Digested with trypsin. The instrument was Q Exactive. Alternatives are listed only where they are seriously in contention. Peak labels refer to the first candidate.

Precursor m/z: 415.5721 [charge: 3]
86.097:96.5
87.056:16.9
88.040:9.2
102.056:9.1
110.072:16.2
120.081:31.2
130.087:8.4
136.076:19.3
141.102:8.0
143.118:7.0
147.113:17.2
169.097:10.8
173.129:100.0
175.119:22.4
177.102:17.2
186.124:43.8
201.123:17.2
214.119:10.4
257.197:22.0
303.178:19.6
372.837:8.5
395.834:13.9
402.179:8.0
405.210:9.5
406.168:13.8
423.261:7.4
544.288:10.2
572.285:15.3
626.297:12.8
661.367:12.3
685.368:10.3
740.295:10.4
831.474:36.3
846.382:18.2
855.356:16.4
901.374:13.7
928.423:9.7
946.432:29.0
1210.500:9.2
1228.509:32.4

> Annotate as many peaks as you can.
86.097 = immonium L/I, 87.056 = immonium N, 110.072 = immonium H, 130.087 = y1-NH3+, 136.076 = immonium Y, 147.113 = y1+, 173.129 = a2+, 186.124 = int. NV-CO, 201.123 = b2+, 214.119 = int. NV, 402.179 = int. THY, 423.261 = y3+, 661.367 = y5+, 831.474 = y7+

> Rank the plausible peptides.
SLNVGLTHYLK (almost certain)

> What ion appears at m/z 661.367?
It is y5+ at m/z 661.367: the last 5 residues (THYLK), charge 1+.

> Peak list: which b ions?
b2.

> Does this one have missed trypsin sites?
Missed sites: 0.